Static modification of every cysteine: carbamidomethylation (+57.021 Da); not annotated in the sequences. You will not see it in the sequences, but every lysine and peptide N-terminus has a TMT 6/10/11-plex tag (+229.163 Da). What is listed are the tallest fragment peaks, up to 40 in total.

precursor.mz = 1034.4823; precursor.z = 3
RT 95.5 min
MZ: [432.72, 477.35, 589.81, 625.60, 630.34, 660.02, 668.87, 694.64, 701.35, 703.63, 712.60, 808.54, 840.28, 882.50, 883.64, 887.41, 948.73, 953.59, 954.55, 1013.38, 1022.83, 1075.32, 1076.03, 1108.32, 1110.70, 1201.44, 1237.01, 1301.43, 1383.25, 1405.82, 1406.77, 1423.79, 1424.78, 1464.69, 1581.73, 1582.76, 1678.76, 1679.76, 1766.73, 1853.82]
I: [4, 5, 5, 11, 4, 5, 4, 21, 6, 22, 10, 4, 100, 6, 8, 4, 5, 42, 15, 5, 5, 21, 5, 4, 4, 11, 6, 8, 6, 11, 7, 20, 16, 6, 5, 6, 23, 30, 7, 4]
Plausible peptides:
1. QSHAASAAPQASSPPDYTM[Oxidation]AWAEYYR: 90%
Modified residues: oxidation on M19; Theoretical neutral mass: 3100.4188 Da; Precursor error: +2.0 ppm; Share of listed intensity explained: 77%; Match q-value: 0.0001; Source protein: Far upstream element-binding protein 3 (FUBP3, Q96I24); Species: Homo sapiens; Residues the ladder does not order: Q1-A7, P9-Q10, P15-Y17, T18-A20, Y24-R26
What each peak is:
477.35,b8^2+
589.81,b10^2+
625.60,b11^2+
630.34,y4
668.87,b12^2+
701.35,y5
703.63,b13-H2O^2+
712.60,b13^2+
840.28,y13^2+
882.50,b7
883.64,y14^2+
887.41,y6
948.73,b17^2+
953.59,b8
954.55,b8 M+1
1075.32,y18^2+
1108.32,b20^2+
1110.70,y19^2+
1201.44,b21^2+
1301.43,b23^2+
1405.82,b13-H2O
1406.77,b13-H2O M+1
1423.79,b13
1424.78,b13 M+1
1581.73,y12
1678.76,y13

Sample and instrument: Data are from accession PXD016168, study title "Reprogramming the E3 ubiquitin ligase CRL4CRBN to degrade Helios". In terms of species, the sample is from Homo sapiens. Recorded for this sample: run type: fraction series; strain: Jurkat; material: cells; health: T-cell acute lymphoblastic leukemia cell line; time: 4 hours; tmt channels: vehicle (DMSO) x3, ALV1 1 µM, ALV2 1 µM; fraction: 8. Cleaved with trypsin. Fragmentation was carried out by CID, with Orbitrap Fusion Lumos as the instrument. Expect fragment mass errors of up to 0.5 m/z.